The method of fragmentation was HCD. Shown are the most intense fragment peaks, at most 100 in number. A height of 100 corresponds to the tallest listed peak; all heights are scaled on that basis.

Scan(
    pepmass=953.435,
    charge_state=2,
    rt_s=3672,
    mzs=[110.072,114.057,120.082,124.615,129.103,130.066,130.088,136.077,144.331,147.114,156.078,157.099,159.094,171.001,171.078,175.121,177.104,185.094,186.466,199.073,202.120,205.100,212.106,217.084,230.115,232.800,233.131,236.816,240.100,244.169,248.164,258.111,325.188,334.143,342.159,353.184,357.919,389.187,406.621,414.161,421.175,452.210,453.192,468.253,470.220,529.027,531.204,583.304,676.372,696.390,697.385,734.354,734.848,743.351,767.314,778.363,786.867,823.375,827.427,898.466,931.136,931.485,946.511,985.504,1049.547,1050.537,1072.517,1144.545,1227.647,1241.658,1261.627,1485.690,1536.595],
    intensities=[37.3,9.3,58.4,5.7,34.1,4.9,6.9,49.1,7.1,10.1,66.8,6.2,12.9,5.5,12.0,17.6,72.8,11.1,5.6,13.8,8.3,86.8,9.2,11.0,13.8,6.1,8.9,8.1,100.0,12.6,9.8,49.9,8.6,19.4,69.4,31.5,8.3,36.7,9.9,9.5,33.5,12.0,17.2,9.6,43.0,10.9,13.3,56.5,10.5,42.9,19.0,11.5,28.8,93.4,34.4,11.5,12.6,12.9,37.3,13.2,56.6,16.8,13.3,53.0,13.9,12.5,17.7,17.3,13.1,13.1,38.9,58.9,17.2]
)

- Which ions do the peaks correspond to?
  743.351	y13^2
205.100	b2
177.104	a2
342.159	y2
156.078	y1
1485.690	y13
120.082	imm F
583.304	y4
985.504	y8
470.220	y3
696.390	y5
110.072	imm H
827.427	y6
421.175	b4
334.143	b3
453.192	y3-NH3
199.073	int(ES-H2O)
898.466	y7
159.094	imm W
786.867	y14^2
452.210	y3-H2O
185.094	int(SP)
217.084	int(ES)
157.099	int(SP-CO)

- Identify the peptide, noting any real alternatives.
  GFESPSDNSSAMLLQWH
Confidence: 99%

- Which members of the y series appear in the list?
  y1, y2, y3, y4, y5, y6, y7, y8, y13 and y14.

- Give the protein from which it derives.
  Actin-related protein 2/3 complex subunit 5 (ARPC5, O15511), residues 113 to 129.

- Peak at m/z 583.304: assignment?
  That peak, m/z 583.304, is y4: the last 4 residues (LQWH), charge 1+.

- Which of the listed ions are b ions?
  b2, b3 and b4.